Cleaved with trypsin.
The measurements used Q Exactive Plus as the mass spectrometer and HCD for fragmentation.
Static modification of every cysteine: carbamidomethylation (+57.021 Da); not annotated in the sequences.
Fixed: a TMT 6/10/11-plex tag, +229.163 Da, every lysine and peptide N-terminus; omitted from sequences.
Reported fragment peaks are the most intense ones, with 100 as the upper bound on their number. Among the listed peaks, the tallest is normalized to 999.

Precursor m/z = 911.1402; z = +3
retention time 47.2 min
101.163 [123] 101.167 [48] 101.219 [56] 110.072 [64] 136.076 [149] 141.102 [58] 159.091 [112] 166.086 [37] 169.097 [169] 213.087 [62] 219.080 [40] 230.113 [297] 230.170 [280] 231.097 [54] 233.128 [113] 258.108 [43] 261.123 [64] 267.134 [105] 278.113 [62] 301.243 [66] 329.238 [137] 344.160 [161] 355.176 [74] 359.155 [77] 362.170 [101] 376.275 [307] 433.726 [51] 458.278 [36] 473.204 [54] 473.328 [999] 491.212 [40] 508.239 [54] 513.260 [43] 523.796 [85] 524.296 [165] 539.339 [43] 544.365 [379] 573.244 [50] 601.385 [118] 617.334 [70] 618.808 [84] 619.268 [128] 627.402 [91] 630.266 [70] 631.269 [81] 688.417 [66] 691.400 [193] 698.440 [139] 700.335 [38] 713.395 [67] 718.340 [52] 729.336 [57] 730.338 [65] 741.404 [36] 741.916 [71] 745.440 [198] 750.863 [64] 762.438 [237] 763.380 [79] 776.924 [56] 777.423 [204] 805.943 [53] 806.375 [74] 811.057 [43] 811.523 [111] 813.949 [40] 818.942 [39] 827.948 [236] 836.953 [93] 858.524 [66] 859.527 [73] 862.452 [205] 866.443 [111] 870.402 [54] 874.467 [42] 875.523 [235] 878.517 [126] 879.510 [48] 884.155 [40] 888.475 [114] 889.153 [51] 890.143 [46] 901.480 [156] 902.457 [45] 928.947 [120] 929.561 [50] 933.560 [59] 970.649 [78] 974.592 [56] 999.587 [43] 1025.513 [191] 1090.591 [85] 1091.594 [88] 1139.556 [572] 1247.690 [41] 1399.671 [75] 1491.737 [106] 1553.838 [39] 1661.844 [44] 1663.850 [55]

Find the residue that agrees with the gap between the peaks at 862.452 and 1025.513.
Difference 163.061, in line with tyrosine (Y) (residue mass 163.063).

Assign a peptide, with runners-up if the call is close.
EQFEVYNPYTEQVIAM(ox)APK, 99%

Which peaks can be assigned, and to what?
473.328: y2, 1139.556: b7, 544.365: y3, 376.275: y1, 230.170: tag ion, 762.438: y5, 875.523: y6, 862.452: b5, 691.400: y4, 1025.513: b6, 344.160: int(PYT-H2O), 136.076: imm(Y), 698.440: y5-CH4SO, 619.268: int(PYTEQ), 811.523: y6-CH4SO, 362.170: int(PYT), 627.402: y4-CH4SO, 763.380: b4, 359.155: int(TEQ), 1399.671: b9, 974.592: y7, 718.340: int(PYTEQV), 491.212: int(PYTE)